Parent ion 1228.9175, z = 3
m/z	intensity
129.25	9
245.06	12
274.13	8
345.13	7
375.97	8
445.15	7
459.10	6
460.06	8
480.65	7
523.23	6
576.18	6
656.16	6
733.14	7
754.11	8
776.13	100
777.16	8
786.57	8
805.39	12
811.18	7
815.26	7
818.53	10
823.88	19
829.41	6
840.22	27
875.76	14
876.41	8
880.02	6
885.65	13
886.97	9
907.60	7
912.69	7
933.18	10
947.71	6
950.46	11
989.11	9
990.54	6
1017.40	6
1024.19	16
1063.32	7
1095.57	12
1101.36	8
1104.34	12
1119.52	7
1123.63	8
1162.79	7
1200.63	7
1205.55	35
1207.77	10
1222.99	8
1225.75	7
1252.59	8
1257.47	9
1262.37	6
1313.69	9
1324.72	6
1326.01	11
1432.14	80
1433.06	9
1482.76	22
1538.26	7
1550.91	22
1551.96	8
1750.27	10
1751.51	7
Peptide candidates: {"MMDESQTPDQISDQTLDAKPPVGEADVAAGLAEVR": 0.90}
Elemental formula: C153H250N42O59S2 | Calculated mass: 3683.7295 Da | Mass error: +0.3 ppm | Explained intensity: 54% | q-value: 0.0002 | Protein: Pyridoxal phosphate homeostasis protein (KEC54_09070, A0AAX3WN76) | Location: 1-35 | Residues the ladder does not order: M1-T7, P8-D9, Q10-I11, S12-D13, Q14-L16, P20-V22, E24-D26, A28-E33, V34-R35
Marked peaks:
m/z 245.06: b2-H2O
m/z 274.13: y2
m/z 576.18: b5-H2O
m/z 776.13: y16++
m/z 786.57: y8
m/z 805.39: b7-H2O
m/z 840.22: y17++
m/z 875.76: y18++
m/z 885.65: y9
m/z 933.18: y19++
m/z 1017.40: b9-H2O
m/z 1104.34: y22++
m/z 1200.63: y12
m/z 1205.55: y24++
m/z 1222.99: prec-H2O+++
m/z 1257.47: y13
m/z 1326.01: y26++
m/z 1432.14: y28++
m/z 1550.91: y16
m/z 1551.96: y16 13C
m/z 1750.27: y18

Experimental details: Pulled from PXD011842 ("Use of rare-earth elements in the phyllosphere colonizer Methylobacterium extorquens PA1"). The analysed material came from Methylorubrum extorquens PA1. Recorded for this sample: strain: PA1; material: bacterial cells. Enzyme used for proteolysis: trypsin. The fragmentation method was HCD, and the measurements were made on Orbitrap Fusion. Fragments were measured at unit resolution, so match them within 0.5 m/z.